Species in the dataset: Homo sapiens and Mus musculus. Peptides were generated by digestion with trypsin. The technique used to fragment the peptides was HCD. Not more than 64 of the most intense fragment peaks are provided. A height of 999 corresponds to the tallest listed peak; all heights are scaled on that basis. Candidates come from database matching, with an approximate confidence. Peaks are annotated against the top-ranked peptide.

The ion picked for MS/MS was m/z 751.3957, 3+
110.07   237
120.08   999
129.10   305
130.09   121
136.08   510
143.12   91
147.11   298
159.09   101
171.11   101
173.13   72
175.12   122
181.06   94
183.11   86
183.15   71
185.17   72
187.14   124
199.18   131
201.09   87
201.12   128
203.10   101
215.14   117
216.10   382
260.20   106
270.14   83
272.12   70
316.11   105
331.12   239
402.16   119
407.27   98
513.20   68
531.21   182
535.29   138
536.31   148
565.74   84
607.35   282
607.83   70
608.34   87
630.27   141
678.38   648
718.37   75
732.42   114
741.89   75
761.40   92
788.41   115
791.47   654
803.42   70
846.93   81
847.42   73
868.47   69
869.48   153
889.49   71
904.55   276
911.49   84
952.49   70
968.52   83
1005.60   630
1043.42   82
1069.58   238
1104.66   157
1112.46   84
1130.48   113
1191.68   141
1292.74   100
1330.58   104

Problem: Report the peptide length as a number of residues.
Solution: The peptide is 22 residues long.

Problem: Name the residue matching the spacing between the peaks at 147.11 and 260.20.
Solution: Taking the difference yields 113.09, in agreement with leucine or isoleucine (L/I), residue mass 113.08.

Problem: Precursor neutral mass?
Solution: The calculation (m/z − 1.00728) × 3 returns 2251.165 Da.

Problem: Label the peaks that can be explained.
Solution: {"y1": 147.11, "y2": 260.20, "y3": 407.27, "y4": 536.31, "y5": 607.35, "y6": 678.38, "y7": 791.47, "y8": 904.55, "y9": 1005.60, "y10": 1104.66, "y12": 1292.74, "y1-H2O": 129.10, "y1-NH3": 130.09, "y16-NH3++": 803.42, "VT-CO internal": 173.13, "VT-H2O internal": 183.11, "TL-CO internal": 187.14, "AE internal": 201.09, "VT internal": 201.12, "TT internal": 203.10, "TL internal": 215.14, "VGD internal": 272.12, "DAE internal": 316.11, "GDGT internal": 331.12, "immonium F": 120.08}

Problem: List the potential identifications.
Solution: SKDAEVGDGTTSVTLLAAEFLK
Confidence: firm, 99%
Also possible: none

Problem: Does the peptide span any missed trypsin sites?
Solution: 1 in total, after K2.

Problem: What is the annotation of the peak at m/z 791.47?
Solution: That's y7 at m/z 791.47, in other words the last 7 residues (LAAEFLK), charge 1+.